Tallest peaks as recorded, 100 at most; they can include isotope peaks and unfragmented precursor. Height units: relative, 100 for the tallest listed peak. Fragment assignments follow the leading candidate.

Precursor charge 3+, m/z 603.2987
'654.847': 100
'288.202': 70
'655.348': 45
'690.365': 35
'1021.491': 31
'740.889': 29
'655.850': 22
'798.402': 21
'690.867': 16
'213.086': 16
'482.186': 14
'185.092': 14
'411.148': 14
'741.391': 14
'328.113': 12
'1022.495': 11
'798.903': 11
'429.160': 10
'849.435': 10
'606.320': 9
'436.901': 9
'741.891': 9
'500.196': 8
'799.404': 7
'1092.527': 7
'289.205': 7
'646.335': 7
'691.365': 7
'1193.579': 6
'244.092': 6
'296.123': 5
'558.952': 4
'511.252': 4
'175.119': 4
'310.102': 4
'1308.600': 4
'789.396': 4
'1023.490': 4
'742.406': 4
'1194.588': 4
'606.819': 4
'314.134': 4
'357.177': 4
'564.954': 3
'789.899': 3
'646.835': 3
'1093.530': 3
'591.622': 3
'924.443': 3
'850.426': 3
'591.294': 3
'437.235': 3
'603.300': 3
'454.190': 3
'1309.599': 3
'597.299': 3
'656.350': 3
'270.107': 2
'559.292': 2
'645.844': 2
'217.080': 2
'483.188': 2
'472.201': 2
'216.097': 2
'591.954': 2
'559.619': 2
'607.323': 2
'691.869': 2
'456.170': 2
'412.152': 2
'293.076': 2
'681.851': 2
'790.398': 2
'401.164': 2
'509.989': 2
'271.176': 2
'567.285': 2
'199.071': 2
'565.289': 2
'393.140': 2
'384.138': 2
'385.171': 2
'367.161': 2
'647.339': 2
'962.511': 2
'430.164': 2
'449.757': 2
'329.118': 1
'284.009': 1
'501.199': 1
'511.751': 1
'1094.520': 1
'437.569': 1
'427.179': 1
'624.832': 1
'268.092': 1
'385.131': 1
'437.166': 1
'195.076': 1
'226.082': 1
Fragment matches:
| m/z | ion |
|---|---|
| 175.12 | y1+ +R |
| 288.20 | y2+ +L |
| 742.41 | y6+ |
| 449.76 | y7++ +R |
| 606.32 | y10++ +PSE |
| 654.85 | y11++ +P |
| 690.37 | y12++ +A |
| 740.89 | y13++ +T |
| 798.40 | y14++ +D |
| 564.95 | y15+++ +P |
| 213.09 | b2+ +DP |
| 328.11 | b3+ +D |
| 429.16 | b4+ +T |
| 500.20 | b5+ +A |
| 271.18 | y2-NH3+ |
| 645.84 | y11-H2O++ |
| 646.34 | y11-NH3++ |
| 681.85 | y12-NH3++ |
| 789.40 | y14-H2O++ |
| 195.08 | b2-H2O+ |
| 310.10 | b3-H2O+ |
| 411.15 | b4-H2O+ |
| 482.19 | b5-H2O+ |
| 185.09 | a2+ |
| 401.16 | a4+ |
| 472.20 | a5+ |
| 597.30 | parent-H2O+++ |
| 603.30 | parent+++ |
| 199.07 | DT-H2O internal |
| 217.08 | DT internal |
| 296.12 | PDT-H2O internal |
| 314.13 | PDT internal |
| 385.17 | PDTA internal |
| 567.29 | PPSER internal |
| 289.21 | y2+ isotope |
| 329.12 | b3+ isotope |
| 412.15 | b4-H2O+ isotope |
| 430.16 | b4+ isotope |
| 483.19 | b5-H2O+ isotope |
| 501.20 | b5+ isotope |
| 565.29 | y15+++ isotope |
| 606.82 | y10++ isotope |
| 607.32 | y10++ 2nd isotope |
| 646.84 | y11-NH3++ isotope |
| 647.34 | y11-NH3++ 2nd isotope |
| 655.35 | y11++ isotope |
| 655.85 | y11++ 2nd isotope |
| 656.35 | y11++ 3rd isotope |
| 690.87 | y12++ isotope |
| 691.37 | y12++ 2nd isotope |
| 691.87 | y12++ 3rd isotope |
| 741.39 | y13++ isotope |
| 741.89 | y13++ 2nd isotope |
| 789.90 | y14-H2O++ isotope |
| 790.40 | y14-H2O++ 2nd isotope |
| 798.90 | y14++ isotope |
| 799.40 | y14++ 2nd isotope |
Call: DPDTAPPSERPLEDLR
Certainty: 0.99
Runners-up: none
Chemical formula: C76H122N22O29 | Error: -0.3 ppm | Share of listed intensity explained: 78% | Bond coverage: 10 of 15 | From protein: Reticulon-2 (RTN2, O75298) | Neutral mass: 1806.874 Da | Residues whose order the peaks leave open: P7-E9, P11-D14

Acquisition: Sample from Homo sapiens. Tandem mass spectra were obtained by HCD.